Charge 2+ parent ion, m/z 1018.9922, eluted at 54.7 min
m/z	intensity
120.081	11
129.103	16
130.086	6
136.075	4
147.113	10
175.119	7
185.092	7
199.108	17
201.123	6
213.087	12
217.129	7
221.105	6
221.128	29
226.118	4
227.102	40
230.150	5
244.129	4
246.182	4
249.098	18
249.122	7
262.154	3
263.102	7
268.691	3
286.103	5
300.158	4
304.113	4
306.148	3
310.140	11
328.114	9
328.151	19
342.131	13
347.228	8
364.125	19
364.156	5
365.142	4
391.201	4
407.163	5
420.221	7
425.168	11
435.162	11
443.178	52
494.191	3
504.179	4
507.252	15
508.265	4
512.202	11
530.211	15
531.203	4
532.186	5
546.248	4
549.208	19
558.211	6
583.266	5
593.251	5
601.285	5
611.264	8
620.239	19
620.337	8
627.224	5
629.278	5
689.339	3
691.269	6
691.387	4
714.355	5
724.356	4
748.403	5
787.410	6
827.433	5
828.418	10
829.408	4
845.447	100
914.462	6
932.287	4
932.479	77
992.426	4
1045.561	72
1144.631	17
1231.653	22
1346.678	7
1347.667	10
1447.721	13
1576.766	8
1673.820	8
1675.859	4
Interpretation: TFDPETDSVLSPGALSGTSR
Match probability: 99%
Modified residues: none; Error: +0.0 ppm; Backbone bonds with an ion: 17 of 19; Neutral mass: 2035.970 Da; Residues the ladder does not order: T1-F2, G17-T18
Peak assignments:
Imm-F: 120.081
y1: 175.119
int. SP: 185.092
int. PE-CO: 199.108
int. LS: 201.123
int. DP: 213.087
a2: 221.128
int. PGA: 226.118
int. PE: 227.102
b2: 249.122
y2: 262.154
int. FD: 263.102
int. TDS-H2O: 286.103
int. TDS: 304.113
int. PET-H2O: 310.140
int. PET: 328.151
int. DPE: 342.131
b3: 364.156
y4: 420.221
int. DPET: 443.178
y5: 507.252
int. PETDS: 530.211
y6: 620.337
int. PETDSV: 629.278
y7: 691.387
y8: 748.403
y9-H2O: 827.433
y9-NH3: 828.418
y9: 845.447
y10-H2O: 914.462
y10: 932.479
b9: 992.426
y11: 1045.561
y12: 1144.631
y13: 1231.653
y14: 1346.678
y15: 1447.721
y16: 1576.766
y17: 1673.820

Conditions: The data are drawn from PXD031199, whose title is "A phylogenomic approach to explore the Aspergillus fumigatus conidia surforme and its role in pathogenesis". The protease used was trypsin. MS/MS acquired on Q Exactive HF.